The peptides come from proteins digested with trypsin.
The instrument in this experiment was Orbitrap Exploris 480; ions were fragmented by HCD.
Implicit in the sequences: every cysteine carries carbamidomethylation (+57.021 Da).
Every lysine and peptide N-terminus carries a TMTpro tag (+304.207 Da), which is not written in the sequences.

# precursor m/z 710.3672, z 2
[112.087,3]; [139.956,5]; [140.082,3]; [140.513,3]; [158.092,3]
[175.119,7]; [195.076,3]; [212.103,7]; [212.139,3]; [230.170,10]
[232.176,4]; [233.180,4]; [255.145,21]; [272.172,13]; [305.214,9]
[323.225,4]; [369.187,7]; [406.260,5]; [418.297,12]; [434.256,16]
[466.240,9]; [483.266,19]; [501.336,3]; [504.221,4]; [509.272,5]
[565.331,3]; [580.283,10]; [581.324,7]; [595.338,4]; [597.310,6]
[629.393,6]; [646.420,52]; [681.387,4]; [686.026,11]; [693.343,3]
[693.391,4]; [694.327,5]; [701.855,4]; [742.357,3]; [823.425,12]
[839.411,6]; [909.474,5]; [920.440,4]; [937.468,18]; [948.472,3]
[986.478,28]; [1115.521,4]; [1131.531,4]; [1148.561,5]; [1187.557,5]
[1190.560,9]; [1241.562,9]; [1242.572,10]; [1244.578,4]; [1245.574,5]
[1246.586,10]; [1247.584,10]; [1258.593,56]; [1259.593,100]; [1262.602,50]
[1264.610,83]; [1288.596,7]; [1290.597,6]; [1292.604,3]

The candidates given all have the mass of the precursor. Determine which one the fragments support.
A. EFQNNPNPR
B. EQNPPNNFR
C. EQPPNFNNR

Answer: A (EFQNNPNPR).

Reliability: confident
Peak identities: 112.087 immonium R-NH3, 158.092 y1-NH3, 175.119 y1, 255.145 y2-NH3, 272.172 y2, 305.214 whole tag, 369.187 y3-NH3, 406.260 a1, 434.256 b1, 466.240 y4-NH3, 483.266 y4, 504.221 int(FQNN), 580.283 y5-NH3, 581.324 b2, 597.310 y5, 681.387 a3, 694.327 y6-NH3, 701.855 prec-NH3 2+, 823.425 b4, 839.411 y7, 909.474 a5, 920.440 b5-NH3, 937.468 b5, 986.478 y8, 1131.531 b7-NH3, 1148.561 b7